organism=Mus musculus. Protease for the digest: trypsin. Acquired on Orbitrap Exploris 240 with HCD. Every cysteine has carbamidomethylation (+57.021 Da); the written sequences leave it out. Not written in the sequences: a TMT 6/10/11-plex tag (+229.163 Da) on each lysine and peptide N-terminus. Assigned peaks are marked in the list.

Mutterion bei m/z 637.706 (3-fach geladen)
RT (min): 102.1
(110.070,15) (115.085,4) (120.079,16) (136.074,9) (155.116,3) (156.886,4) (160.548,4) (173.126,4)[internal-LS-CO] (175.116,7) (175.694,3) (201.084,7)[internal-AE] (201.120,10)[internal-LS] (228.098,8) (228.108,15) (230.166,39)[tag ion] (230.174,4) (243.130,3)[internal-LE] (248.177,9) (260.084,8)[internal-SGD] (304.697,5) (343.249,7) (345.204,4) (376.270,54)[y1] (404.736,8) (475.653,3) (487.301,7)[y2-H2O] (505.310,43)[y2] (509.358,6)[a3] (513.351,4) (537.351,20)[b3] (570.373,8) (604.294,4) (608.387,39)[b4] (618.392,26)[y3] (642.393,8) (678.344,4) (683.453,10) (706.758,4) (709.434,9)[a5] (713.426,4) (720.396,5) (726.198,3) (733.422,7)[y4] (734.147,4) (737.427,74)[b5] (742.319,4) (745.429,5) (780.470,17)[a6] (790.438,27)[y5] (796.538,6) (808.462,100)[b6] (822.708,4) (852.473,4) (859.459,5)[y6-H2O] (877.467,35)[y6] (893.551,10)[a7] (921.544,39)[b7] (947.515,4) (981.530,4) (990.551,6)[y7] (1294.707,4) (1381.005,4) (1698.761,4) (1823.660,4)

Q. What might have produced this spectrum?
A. PPLAEALLSGDLEK 99%

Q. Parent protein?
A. Protein DDI1 homolog 2 (Ddi2, A2ADY9), residues 157 to 170.

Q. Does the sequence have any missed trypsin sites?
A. Missed cleavages: none.

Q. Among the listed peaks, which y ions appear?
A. y1, y2, y3, y4, y5, y6 and y7.